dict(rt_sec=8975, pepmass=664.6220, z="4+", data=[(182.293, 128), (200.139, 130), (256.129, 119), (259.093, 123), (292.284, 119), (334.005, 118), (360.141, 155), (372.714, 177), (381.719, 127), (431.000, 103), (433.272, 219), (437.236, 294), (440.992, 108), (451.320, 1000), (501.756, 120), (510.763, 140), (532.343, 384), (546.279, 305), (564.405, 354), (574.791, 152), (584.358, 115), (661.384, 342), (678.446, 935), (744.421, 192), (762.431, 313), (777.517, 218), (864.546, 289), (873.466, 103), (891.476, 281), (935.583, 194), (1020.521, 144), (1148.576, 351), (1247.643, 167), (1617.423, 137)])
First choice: [TMTpro]-QVETEEAGVVTTATASVNLK[TMTpro]
Reliability: 99%
Lower-ranked matches: none in contention
Elemental formula: C102[13C]14H197N25[15N]4O40; Calculated monoisotopic mass: 2654.4624 Da; Mass error: -1.3 ppm; Matched intensity: 71%; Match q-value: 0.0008; Protein match: PC4 and SFRS1-interacting protein (PSIP1, O75475); Organism: Homo sapiens; Stretches of unproven order: A7-G8, V10-T14
Peak annotations: 451.320: y1 | 564.405: y2 | 678.446: y3 | 777.517: y4 | 864.546: y5 | 935.583: y6 | 433.272: b1 | 532.343: b2 | 661.384: b3 | 762.431: b4 | 891.476: b5 | 1020.521: b6 | 1148.576: b8 | 1247.643: b9 | 744.421: b4-H2O | 873.466: b5-H2O | 259.093: int EE | 360.141: int ETE

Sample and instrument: The biological material was derived from Homo sapiens. Cleaved with trypsin. Instrument = Orbitrap Ascend; fragmentation = HCD.